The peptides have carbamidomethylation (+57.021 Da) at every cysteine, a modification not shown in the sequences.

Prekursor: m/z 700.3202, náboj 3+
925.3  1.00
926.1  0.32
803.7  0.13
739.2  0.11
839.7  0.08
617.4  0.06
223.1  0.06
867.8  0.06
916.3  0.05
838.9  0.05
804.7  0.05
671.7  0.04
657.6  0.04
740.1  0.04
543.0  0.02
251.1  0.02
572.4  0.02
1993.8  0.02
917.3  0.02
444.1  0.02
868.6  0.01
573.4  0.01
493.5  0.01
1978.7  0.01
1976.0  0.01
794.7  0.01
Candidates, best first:
#1 SYN[+0.9840]GAEYNDVVGKEPNWR | moderate, 65%
#2 SYNGAEYN[+0.9840]DVVGKEPNWR | very weak, 15%
#3 SYNGAEYNDVVGKEPN[+0.9840]WR | very weak, 10%
The fragments leave the site open.
Precursor neutral mass: 2097.939 Da
Assigned peaks (best match): 223.1 (a2), 251.1 (b2), 543.0 (y9^2), 572.4 (y4), 617.4 (y16^3), 657.6 (y11^2), 671.7 (y17^3), 739.2 (y12^2), 803.7 (y13^2), 838.9 (y14^2), 867.8 (y15^2), 925.3 (y16^2)

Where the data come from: Organism(s): Arabidopsis thaliana. Digest: trypsin. Run on LTQ Orbitrap Velos. The fragment scans are low resolution (about ±0.5 m/z).